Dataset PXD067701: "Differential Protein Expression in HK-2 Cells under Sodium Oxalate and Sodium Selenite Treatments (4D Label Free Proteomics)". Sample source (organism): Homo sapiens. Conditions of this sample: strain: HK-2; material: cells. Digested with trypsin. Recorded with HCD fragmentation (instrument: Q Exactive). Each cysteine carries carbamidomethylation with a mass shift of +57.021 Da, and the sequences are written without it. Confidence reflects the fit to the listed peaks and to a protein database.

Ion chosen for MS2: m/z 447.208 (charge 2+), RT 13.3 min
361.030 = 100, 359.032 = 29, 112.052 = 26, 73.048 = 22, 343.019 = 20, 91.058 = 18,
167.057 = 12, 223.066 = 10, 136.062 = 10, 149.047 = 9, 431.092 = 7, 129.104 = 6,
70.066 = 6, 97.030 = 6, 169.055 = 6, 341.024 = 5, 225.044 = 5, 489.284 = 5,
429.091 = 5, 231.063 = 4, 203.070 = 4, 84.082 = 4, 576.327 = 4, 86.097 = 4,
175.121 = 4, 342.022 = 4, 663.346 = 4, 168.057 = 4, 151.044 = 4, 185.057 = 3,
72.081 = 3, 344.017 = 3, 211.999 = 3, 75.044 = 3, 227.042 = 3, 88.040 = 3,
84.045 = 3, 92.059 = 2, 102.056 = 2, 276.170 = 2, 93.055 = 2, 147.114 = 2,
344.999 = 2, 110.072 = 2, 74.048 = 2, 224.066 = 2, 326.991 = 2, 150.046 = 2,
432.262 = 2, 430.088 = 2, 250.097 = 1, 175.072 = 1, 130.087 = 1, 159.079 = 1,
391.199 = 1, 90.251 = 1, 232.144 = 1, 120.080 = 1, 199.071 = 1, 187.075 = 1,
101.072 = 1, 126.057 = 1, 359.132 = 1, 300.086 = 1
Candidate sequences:
#1 DDSSGSIGR: 80%
Ion assignments:
361.030 = 100 "?", 359.032 = 29 "?", 112.052 = 26 "?", 73.048 = 22 "?", 343.019 = 20 "?", 91.058 = 18 "?",
167.057 = 12 "?", 223.066 = 10 "?", 136.062 = 10 "?", 149.047 = 9 "?", 431.092 = 7 "?", 129.104 = 6 "?",
70.066 = 6 "?", 97.030 = 6 "?", 169.055 = 6 "?", 341.024 = 5 "?", 225.044 = 5 "?", 489.284 = 5 "y5",
429.091 = 5 "?", 231.063 = 4 "b2", 203.070 = 4 "a2", 84.082 = 4 "?", 576.327 = 4 "?", 86.097 = 4 "L/I immonium",
175.121 = 4 "y1", 342.022 = 4 "?", 663.346 = 4 "y7", 168.057 = 4 "?", 151.044 = 4 "?", 185.057 = 3 "?",
72.081 = 3 "?", 344.017 = 3 "?", 211.999 = 3 "?", 75.044 = 3 "?", 227.042 = 3 "?", 88.040 = 3 "a1",
84.045 = 3 "?", 92.059 = 2 "?", 102.056 = 2 "?", 276.170 = 2 "?", 93.055 = 2 "?", 147.114 = 2 "?",
344.999 = 2 "?", 110.072 = 2 "?", 74.048 = 2 "?", 224.066 = 2 "?", 326.991 = 2 "?", 150.046 = 2 "?",
432.262 = 2 "y4", 430.088 = 2 "?", 250.097 = 1 "?", 175.072 = 1 "?", 130.087 = 1 "?", 159.079 = 1 "?",
391.199 = 1 "?", 90.251 = 1 "?", 232.144 = 1 "y2", 120.080 = 1 "?", 199.071 = 1 "?", 187.075 = 1 "?",
101.072 = 1 "?", 126.057 = 1 "?", 359.132 = 1 "?", 300.086 = 1 "b3-H2O"